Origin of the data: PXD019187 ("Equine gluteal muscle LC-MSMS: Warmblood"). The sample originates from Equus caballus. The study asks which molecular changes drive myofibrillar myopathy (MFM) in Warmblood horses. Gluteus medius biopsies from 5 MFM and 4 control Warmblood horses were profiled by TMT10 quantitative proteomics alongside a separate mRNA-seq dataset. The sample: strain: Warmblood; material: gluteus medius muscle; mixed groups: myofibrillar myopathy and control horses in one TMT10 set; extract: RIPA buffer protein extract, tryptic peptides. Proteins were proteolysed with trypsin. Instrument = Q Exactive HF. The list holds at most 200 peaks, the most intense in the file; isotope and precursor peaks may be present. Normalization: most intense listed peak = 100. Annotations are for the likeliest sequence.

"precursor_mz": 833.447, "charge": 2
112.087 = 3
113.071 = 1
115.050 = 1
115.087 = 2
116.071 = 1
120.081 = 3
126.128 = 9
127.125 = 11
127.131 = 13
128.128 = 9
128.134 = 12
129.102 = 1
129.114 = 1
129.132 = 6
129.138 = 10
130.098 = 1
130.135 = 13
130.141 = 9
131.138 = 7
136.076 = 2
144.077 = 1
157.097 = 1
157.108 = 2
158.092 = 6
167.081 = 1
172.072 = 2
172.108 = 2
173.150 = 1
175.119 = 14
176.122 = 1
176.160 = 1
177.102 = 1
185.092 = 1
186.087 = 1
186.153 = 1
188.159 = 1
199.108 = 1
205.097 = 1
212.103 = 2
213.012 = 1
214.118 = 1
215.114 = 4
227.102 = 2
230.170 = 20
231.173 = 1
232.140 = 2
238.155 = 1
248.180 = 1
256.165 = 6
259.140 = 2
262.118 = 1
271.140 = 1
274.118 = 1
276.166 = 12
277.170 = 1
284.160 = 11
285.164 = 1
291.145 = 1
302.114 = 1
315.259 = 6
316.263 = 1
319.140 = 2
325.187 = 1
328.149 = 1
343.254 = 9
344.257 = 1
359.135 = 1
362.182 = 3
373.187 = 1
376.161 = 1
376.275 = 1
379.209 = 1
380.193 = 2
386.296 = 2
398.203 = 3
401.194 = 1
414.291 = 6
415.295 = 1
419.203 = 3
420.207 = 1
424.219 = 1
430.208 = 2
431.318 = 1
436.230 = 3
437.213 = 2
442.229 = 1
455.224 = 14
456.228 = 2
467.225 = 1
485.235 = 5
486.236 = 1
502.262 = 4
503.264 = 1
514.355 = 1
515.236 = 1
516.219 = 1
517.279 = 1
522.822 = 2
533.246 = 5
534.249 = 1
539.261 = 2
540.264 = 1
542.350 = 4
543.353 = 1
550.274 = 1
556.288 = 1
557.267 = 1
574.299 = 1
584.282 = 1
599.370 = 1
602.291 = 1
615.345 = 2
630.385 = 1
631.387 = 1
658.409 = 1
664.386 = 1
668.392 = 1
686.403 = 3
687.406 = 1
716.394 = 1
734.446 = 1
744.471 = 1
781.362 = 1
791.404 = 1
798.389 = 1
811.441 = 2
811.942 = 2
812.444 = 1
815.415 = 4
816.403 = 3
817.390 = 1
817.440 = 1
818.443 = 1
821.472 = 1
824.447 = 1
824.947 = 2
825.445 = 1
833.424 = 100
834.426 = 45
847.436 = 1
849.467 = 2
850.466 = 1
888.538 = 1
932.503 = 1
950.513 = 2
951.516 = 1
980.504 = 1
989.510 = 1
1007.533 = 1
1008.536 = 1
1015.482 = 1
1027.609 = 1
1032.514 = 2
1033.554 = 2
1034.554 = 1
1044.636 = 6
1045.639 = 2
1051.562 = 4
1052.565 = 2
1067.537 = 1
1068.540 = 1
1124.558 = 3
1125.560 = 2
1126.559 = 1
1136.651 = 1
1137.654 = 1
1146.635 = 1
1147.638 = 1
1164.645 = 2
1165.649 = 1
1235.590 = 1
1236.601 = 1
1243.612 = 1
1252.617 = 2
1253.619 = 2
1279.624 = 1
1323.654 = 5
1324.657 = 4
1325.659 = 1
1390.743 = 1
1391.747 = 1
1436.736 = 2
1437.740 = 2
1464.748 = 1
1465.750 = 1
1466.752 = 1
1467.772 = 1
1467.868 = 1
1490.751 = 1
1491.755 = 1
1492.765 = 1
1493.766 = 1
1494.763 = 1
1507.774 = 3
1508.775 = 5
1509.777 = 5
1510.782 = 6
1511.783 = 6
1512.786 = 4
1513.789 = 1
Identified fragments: 230.170: whole tag, 175.119: y(1), 130.135: reporter, 127.131: reporter, 128.134: reporter, 276.166: y(2), 127.125: reporter, 129.138: reporter, 343.254: b(1), 128.128: reporter, 130.141: reporter, 126.128: reporter, 131.138: reporter, 315.259: a(1), 158.092: y(1)-NH3, 414.291: b(2), 129.132: reporter, 1323.654: y(12), 485.235: y(4)-NH3, 502.262: y(4), 1324.657: y(12) 13C, 1051.562: b(8), 542.350: b(3), 112.087: Imm-R-NH3, 1124.558: y(10), 686.403: b(5), 1252.617: y(11), 1164.645: b(9), 1125.560: y(10) 13C, 950.513: b(7), 1033.554: b(8)-H2O, 849.467: b(6), 1052.565: b(8) 13C, 259.140: y(2)-NH3, 136.076: Imm-Y, 824.947: prec-NH3++, 386.296: a(2), 615.345: y(5), 157.108: y(1)-H2O, 1253.619: y(11) 13C, 514.355: a(3), 231.173: whole tag 13C, 1165.649: b(9) 13C, 599.370: b(4), 1146.635: b(9)-H2O, 277.170: y(2) 13C, 344.257: b(1) 13C, 1325.659: y(12) 13C2, 687.406: b(5) 13C, 824.447: prec-H2O++, 1034.554: b(8)-H2O 13C, 503.264: y(4) 13C, 1067.537: y(9), 415.295: b(2) 13C, 951.516: b(7) 13C, 316.263: a(1) 13C, 825.445: prec-NH3++ 13C, 1390.743: b(11), 129.114: Imm-R, 716.394: y(6), 1136.651: a(9), 1235.590: y(11)-NH3, 543.353: b(3) 13C, 486.236: y(4)-NH3 13C, 850.466: b(6) 13C, 980.504: y(8), 817.440: y(7), 328.149: int PET, 658.409: a(5), 1147.638: b(9)-H2O 13C, 1391.747: b(11) 13C, 932.503: b(7)-H2O, 821.472: a(6), 1068.540: y(9) 13C, 818.443: y(7) 13C, 176.122: y(1) 13C, 1126.559: y(10) 13C2, 668.392: b(5)-H2O, 1137.654: a(9) 13C, 1236.601: y(11)-NH3 13C
Assignment: (+229.16)-LAQGSYTTLPETR (very strong)
Modifications: a TMT 6/10/11-plex tag on the N-terminus
Share of listed intensity explained: 44%
Bond coverage: 11 of 12
Protein match: Nebulin (NEB, F6U1P4)
Location: 6872-6884
Protein's organism: Equus caballus
Measured neutral mass: 1664.879 Da